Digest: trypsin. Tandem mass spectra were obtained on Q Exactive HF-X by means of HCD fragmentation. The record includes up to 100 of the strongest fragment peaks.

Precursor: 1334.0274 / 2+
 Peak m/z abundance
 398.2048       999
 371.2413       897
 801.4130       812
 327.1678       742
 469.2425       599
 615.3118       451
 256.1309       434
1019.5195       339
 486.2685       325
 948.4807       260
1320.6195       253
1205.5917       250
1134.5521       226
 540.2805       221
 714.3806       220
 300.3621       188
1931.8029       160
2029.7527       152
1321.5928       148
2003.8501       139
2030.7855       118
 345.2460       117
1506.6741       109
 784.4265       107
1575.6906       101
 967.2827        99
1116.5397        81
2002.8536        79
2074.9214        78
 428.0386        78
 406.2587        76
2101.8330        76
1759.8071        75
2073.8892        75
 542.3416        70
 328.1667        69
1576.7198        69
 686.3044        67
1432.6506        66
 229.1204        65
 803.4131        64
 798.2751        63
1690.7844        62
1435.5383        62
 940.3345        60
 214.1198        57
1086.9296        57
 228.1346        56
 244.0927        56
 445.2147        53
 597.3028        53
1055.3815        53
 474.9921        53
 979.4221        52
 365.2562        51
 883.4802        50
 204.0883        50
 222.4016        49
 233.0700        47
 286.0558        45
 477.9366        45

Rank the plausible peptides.
  (+42.01)-AAAAAAAGDS(+79.97)DS(+79.97)WDADAFSVEDPVR [confident]

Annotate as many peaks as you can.
m/z 214.1198: internal AAA
m/z 228.1346: a3
m/z 229.1204: internal VE
m/z 244.0927: internal AGD
m/z 256.1309: b3
m/z 327.1678: b4
m/z 371.2413: y3
m/z 398.2048: b5
m/z 469.2425: b6
m/z 486.2685: y4
m/z 540.2805: b7
m/z 597.3028: b8
m/z 615.3118: y5
m/z 714.3806: y6
m/z 801.4130: y7
m/z 948.4807: y8
m/z 1019.5195: y9
m/z 1055.3815: y18-H2O 2+
m/z 1116.5397: y10-H2O
m/z 1134.5521: y10
m/z 1205.5917: y11
m/z 1320.6195: y12

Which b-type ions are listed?
b3, b4, b5, b6, b7 and b8.

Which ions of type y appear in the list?
y3, y4, y5, y6, y7, y8, y9, y10, y11 and y12.

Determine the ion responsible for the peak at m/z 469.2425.
That's b6 at m/z 469.2425, in other words the first 6 residues (AAAAAA), charge 1+.